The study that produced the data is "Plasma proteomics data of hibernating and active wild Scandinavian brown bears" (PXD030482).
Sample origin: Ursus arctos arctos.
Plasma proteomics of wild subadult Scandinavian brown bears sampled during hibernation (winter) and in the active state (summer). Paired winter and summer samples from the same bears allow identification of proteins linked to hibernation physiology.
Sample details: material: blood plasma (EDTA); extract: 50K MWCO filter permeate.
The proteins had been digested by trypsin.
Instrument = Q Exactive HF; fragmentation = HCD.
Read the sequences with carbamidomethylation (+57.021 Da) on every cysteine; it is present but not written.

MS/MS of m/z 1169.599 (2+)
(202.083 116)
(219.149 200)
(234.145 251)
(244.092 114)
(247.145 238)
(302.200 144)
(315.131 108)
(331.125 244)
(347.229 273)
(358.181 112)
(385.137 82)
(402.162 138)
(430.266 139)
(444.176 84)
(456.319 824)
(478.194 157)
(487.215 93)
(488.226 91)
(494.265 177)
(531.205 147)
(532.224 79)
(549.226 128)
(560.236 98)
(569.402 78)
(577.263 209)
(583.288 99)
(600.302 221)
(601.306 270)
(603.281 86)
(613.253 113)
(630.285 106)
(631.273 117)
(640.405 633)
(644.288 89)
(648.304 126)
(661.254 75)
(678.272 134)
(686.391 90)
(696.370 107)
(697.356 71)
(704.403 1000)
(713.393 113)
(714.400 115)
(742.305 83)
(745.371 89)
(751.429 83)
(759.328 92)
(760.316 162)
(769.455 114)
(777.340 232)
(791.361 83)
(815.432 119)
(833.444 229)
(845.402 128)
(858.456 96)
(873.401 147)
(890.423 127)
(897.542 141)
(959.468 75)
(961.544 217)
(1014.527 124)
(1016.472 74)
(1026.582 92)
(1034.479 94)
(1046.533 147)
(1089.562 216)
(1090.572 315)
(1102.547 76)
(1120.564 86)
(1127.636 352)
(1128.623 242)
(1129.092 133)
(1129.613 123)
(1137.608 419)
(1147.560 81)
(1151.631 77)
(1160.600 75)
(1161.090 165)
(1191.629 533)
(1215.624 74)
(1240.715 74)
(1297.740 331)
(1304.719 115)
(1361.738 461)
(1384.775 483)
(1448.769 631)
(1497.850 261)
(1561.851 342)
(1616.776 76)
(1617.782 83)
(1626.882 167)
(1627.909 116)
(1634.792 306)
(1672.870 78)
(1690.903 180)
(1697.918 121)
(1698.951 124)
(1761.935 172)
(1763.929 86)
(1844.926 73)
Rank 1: VFSNEAELSGITEKEPLM(+15.99)LSK
Match probability: 99%
PTMs: oxidation on M18
Monoisotopic mass: 2337.1774 Da
Explained intensity: 64%
Cleavages seen: 14 of 20
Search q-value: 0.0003
Stretches of unproven order: V1-F2, S3-E5, T12-E13, P16-L17, S20-K21
Ions assigned:
y6 704.403
y6-CH4SO 640.405
y13 1448.769
y10 1191.629
y13-CH4SO 1384.775
y12 1361.738
y10-CH4SO 1127.636
y14 1561.851
y12-CH4SO 1297.740
b15 1634.792
y3 347.229
y14-CH4SO 1497.850
y2 234.145
int SNE 331.125
b2 247.145
b7 777.340
y7 833.444
y8 961.544
b5 577.263
a2 219.149
y15 1690.903
y4 494.265
y16 1761.935
prec-NH3(2+) 1161.090
b7-NH3 760.316
int FSNE 478.194
b8-NH3 873.401
y19(2+) 1046.533
y8-CH4SO 897.542
y4-CH4SO 430.266
int SNEA 402.162
b8 890.423
b6 648.304
y19-CH4SO(2+) 1014.527
y7-H2O 815.432
b6-NH3 631.273
int SN 202.083
y11 1304.719
int NE 244.092
int PLM(+15.99) 358.181
int NEA 315.131
b6-H2O 630.285
b5-NH3 560.236
b10 1034.479
b7-H2O 759.328
y9-CH4SO 1026.582
y6-H2O 686.391
int NEAE 444.176
b15-H2O iso1 1617.782
b11 1147.560
b15-H2O 1616.776
prec-H2O(2+) 1160.600
y11-CH4SO 1240.715
b10-H2O 1016.472
b17 1844.926